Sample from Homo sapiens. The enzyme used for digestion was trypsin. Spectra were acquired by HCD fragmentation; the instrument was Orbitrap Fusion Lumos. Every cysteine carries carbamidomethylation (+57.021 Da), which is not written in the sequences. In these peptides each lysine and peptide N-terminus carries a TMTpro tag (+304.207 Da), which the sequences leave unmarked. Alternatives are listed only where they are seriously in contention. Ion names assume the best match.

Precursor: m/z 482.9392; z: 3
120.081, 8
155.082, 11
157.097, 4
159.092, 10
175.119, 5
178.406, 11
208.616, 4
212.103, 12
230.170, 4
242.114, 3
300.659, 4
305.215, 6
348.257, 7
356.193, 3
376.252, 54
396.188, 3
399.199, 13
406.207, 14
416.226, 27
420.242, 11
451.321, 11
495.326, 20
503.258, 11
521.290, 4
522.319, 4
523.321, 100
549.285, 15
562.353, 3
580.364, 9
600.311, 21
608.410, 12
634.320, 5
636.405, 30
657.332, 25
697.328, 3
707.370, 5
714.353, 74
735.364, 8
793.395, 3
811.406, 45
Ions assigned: y1 (175.119) | y4 (416.226) | y4++ (208.616) | y5 (503.258) | y6 (600.311) | y6++ (300.659) | y7 (657.332) | y8 (714.353) | y9 (811.406) | y9++ (406.207) | b1 (376.252) | b2 (523.321) | b3 (636.405) | y4-NH3 (399.199) | y8-NH3 (697.328) | y9-H2O (793.395) | a1 (348.257) | a2 (495.326) | a3 (608.410) | int PG (155.082) | int PGG (212.103) | int GPS (242.114) | int PGGPS (396.188) | F immonium (120.081) | whole tag (305.215)
Sequence: AFIPGGPSPGSR 99%
Modifications: only the fixed ones
Elemental formula: C59[13C]7H104N16[15N]2O18
Error: +0.4 ppm
Matched intensity: 83%
Backbone bonds with an ion: 9 of 11
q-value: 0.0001
Measured neutral mass: 1445.796 Da
Order not shown by the fragments: P9-S11